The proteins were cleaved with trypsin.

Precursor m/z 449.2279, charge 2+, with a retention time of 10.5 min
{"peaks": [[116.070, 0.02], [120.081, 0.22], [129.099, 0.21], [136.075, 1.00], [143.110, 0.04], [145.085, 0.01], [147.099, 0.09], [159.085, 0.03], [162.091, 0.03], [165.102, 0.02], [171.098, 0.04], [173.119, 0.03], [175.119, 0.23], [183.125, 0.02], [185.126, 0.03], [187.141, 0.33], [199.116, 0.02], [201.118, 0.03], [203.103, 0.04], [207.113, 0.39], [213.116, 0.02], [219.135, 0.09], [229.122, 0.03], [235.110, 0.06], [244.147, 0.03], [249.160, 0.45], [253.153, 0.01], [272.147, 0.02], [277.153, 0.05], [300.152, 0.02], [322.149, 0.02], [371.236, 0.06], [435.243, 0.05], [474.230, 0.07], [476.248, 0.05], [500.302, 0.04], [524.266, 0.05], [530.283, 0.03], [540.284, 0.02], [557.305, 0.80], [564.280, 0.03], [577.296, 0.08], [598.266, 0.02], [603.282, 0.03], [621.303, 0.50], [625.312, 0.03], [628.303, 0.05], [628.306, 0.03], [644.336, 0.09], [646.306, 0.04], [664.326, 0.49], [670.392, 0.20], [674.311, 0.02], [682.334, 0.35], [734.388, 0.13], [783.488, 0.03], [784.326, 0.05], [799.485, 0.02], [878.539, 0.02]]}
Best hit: YLGEIM[Oxidation]R
Estimated confidence: very strong
Molecular formula: C39H64N10O12S
Precursor mass error: -1.5 ppm
Share of listed intensity explained: 49%
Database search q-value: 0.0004
Measured neutral mass: 896.441 Da
Termini: one end was not made by the enzyme
Order not fixed by the main ion series: I5-M6
Annotation: y(1) 175.12; y(3) 435.24; y(4) 564.28; y(5) 621.30; y(6) 734.39; b(2) 277.15; y(5)-CH4SO 557.31; y(6)-CH4SO 670.39; a(2) 249.16; imm(Y) 136.08